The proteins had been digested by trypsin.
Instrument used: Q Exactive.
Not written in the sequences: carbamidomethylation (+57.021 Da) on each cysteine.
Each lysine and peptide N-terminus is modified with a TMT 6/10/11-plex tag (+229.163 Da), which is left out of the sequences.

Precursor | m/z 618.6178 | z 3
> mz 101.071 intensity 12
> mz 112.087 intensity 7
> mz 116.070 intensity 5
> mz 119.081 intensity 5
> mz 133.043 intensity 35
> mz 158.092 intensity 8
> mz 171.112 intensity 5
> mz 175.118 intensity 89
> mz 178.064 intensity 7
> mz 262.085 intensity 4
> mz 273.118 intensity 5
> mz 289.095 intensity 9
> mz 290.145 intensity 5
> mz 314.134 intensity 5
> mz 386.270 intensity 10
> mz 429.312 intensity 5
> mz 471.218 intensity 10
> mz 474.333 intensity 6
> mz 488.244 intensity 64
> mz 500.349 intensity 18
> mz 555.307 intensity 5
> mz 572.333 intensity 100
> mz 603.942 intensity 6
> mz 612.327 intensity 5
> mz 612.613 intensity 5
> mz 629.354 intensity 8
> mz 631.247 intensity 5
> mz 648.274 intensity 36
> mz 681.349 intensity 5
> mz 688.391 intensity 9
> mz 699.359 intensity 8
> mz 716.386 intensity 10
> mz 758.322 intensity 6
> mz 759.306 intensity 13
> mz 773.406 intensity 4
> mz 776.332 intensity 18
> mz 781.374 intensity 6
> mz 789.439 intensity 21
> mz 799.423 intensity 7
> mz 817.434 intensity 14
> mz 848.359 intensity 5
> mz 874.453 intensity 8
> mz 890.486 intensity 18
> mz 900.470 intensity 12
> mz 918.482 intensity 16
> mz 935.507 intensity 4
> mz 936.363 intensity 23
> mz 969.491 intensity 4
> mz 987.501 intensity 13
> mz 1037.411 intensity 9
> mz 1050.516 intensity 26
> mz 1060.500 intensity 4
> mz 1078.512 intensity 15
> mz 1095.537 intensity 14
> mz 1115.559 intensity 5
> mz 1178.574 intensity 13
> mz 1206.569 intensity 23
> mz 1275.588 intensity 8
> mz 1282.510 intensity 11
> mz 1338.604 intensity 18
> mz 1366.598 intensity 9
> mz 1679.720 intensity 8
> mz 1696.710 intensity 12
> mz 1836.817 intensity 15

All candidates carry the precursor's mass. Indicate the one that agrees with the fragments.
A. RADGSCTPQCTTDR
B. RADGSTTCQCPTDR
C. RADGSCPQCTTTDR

B, which is RADGSTTCQCPTDR.

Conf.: almost certain, 99%
Assigned peaks:
mz,ion
572.333,b3
175.118,y1
488.244,y4
648.274,y5
133.043,imm. C(cam)
1050.516,a8
1206.569,b9
936.363,y7
789.439,a6
1338.604,a10
890.486,a7
776.332,y6
918.482,b7
1078.512,b8
817.434,b6
1178.574,a9
759.306,y6-NH3
101.071,imm. Q
900.470,b7-H2O
1282.510,y11
471.218,y4-NH3
716.386,b5
386.270,b1
1037.411,y8
688.391,a5
289.095,int. CQ
1366.598,b10
1679.720,b13
699.359,b5-NH3
158.092,y1-NH3
629.354,b4
112.087,imm. R-NH3
799.423,b6-H2O
758.322,y6-H2O
429.312,a2
555.307,b3-NH3
612.327,b4-NH3
631.247,y5-NH3
314.134,int. PTD
290.145,y2
612.613,parent-H2O+++
273.118,y2-NH3
1060.500,b8-H2O
262.085,int. TC